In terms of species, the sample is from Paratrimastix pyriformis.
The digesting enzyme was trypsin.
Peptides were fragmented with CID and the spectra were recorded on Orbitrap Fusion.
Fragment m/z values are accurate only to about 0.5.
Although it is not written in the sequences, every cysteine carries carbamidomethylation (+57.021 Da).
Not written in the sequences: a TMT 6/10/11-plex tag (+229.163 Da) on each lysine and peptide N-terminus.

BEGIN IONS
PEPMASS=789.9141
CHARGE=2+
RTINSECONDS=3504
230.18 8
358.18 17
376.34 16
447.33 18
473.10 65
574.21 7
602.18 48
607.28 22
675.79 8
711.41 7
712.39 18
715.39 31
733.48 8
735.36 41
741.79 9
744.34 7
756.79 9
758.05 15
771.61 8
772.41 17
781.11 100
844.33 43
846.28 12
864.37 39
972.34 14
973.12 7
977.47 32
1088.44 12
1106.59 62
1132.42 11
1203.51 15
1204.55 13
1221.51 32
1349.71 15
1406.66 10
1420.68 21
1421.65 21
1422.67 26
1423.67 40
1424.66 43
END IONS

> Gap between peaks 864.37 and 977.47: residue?
Here the gap is 113.10, a match for leucine or isoleucine (L/I) with its residue mass of 113.08.

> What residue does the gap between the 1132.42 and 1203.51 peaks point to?
With a residue mass of 71.04, alanine (A) matches the gap of 71.09.

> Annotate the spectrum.
y1 = 376.34, y2 = 447.33, y3 = 607.28, y4 = 735.36, y5 = 864.37, y6 = 977.47, y7 = 1106.59, y8 = 1221.51, b1 = 358.18, b2 = 473.10, b3 = 602.18, b4 = 715.39, b5 = 844.33, b6 = 972.34, b7 = 1132.42, b8 = 1203.51, y7-H2O = 1088.44, a3 = 574.21, precursor-H2O++ = 781.11

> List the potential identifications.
{"QDEIEQCAK": "99%"}

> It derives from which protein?
FAD-dependent oxidoreductase (PAPYR_9498, A0ABQ8UCC9), residues 346 to 354.

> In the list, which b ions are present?
b1, b2, b3, b4, b5, b6, b7 and b8.

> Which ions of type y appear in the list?
y1, y2, y3, y4, y5, y6, y7 and y8.

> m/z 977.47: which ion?
m/z 977.47 = y6; the last 6 residues (IEQCAK), charge 1+.